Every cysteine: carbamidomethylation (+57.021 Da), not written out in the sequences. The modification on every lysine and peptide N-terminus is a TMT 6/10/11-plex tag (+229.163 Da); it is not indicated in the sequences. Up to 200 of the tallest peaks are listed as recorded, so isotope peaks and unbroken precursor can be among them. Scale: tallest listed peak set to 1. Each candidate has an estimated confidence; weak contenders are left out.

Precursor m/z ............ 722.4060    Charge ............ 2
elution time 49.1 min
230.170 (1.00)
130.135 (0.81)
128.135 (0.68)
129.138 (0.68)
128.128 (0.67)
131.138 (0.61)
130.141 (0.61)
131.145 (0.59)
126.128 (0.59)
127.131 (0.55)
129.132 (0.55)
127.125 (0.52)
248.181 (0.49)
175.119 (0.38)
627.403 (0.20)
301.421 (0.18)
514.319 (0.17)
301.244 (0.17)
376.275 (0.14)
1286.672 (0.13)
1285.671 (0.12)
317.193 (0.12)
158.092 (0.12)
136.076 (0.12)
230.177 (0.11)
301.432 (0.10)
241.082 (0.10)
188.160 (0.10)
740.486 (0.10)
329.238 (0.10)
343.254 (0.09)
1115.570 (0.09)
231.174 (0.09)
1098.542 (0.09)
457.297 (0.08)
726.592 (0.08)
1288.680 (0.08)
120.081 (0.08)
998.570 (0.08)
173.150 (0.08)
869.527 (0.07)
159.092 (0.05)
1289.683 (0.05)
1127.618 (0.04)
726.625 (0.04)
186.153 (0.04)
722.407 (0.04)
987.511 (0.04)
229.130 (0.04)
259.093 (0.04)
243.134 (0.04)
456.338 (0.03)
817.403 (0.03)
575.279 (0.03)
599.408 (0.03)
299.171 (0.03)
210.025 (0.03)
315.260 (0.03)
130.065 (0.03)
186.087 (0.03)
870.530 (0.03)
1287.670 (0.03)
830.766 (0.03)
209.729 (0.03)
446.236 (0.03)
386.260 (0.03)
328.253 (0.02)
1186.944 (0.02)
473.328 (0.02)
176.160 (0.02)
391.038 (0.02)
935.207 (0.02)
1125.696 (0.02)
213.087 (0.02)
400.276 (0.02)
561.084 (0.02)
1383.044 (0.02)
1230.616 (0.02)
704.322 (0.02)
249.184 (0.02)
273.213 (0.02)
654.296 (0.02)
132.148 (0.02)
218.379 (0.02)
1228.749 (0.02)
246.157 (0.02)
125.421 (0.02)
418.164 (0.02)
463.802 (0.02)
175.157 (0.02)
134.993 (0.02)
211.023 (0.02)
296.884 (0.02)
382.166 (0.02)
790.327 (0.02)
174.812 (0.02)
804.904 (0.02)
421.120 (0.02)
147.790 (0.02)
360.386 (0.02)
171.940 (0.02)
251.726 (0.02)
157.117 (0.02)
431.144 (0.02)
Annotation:
126.128	reporter ion
127.125	reporter ion
127.131	reporter ion
128.128	reporter ion
128.135	reporter ion
129.132	reporter ion
129.138	reporter ion
130.135	reporter ion
130.141	reporter ion
131.138	reporter ion
131.145	reporter ion
132.148	reporter ion isotope
158.092	y1-NH3
175.119	y1
229.130	y2-NH3
230.170	intact tag
231.174	intact tag isotope
246.157	y2
299.171	internal-QGL
301.244	a1
317.193	y3
329.238	b1
446.236	y4
457.297	b2
514.319	b3
575.279	y5
599.408	a4
627.403	b4
704.322	y6
722.407	p++
740.486	b5
817.403	y7
869.527	b6
870.530	b6 isotope
987.511	y9
998.570	b7
1098.542	y10-NH3
1115.570	y10
1127.618	b8
Proposed peptide: VQGLLEEEAAR
P(correct): 99%
Calculated monoisotopic mass: 1442.7932 Da; Error: +2.9 ppm; Explained intensity: 76%; Bond coverage: 10 of 10; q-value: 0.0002; Source protein: Sterile alpha motif domain-containing protein 1 (Samd1, D3YXK1); Protein's organism: Mus musculus; Residues whose order the peaks leave open: none

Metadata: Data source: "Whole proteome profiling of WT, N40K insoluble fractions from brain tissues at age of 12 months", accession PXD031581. The biological material was derived from Mus musculus. Cleaved with trypsin. Fragmentation was carried out by HCD, with Q Exactive HF as the instrument.